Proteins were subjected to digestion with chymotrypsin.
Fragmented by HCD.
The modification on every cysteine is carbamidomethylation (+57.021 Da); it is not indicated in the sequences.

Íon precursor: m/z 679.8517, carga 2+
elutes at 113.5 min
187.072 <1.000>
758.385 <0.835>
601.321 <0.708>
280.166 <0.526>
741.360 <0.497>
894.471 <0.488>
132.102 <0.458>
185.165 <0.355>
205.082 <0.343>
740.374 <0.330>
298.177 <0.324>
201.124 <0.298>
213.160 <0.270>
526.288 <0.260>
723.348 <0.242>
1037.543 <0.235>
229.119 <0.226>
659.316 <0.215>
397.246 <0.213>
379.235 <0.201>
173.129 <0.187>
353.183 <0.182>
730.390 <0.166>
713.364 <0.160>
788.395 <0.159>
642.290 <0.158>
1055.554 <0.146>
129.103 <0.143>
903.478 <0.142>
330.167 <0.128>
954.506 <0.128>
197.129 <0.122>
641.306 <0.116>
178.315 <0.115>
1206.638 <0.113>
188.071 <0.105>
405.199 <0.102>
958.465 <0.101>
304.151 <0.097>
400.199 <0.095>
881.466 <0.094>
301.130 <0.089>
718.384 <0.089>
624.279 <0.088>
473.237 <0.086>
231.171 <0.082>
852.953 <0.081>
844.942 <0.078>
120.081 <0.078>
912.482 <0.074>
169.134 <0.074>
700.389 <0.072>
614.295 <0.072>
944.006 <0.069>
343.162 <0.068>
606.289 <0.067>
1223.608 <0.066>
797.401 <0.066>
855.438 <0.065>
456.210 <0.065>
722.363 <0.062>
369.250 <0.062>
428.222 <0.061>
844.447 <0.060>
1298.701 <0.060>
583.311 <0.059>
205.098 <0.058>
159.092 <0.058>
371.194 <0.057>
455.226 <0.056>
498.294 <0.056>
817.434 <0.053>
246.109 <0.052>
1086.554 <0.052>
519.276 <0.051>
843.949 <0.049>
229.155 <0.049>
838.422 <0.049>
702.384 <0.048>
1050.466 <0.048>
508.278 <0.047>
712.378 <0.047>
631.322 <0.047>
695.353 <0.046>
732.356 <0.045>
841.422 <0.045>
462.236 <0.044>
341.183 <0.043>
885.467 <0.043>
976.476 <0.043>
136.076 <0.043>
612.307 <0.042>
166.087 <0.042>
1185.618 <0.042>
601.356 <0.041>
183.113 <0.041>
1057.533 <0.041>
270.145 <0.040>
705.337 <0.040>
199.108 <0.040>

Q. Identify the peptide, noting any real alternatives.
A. TGSLNWVPVTVEG
Estimated probability: 99%

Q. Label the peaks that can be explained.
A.
  187.072 y2-H2O
  758.385 b7
  601.321 y6
  280.166 internal PVT-H2O
  741.360 b7-NH3
  205.082 y2
  740.374 b7-H2O
  298.177 internal PVT
  526.288 internal PVTVE
  1037.543 b10-H2O
  659.316 b6
  397.246 internal VPVT
  730.390 a7
  642.290 b6-NH3
  1055.554 b10
  330.167 internal TVE
  954.506 b9
  641.306 b6-H2O
  405.199 y4
  304.151 y3
  400.199 internal NWV
  473.237 b5
  700.389 y7
  855.438 b8
  456.210 b5-NH3
  583.311 y6-H2O
  159.092 imm. W
  455.226 b5-H2O
  246.109 b3
  631.322 a6
  341.183 b4-H2O

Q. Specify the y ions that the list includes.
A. y2, y3, y4, y6 and y7.

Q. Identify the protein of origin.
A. Pepsin A-4 (PGA4, P0DJD7), residues 238 to 250; number of other genes with the same peptide: 2.

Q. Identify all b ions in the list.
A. b3, b5, b6, b7, b8, b9 and b10.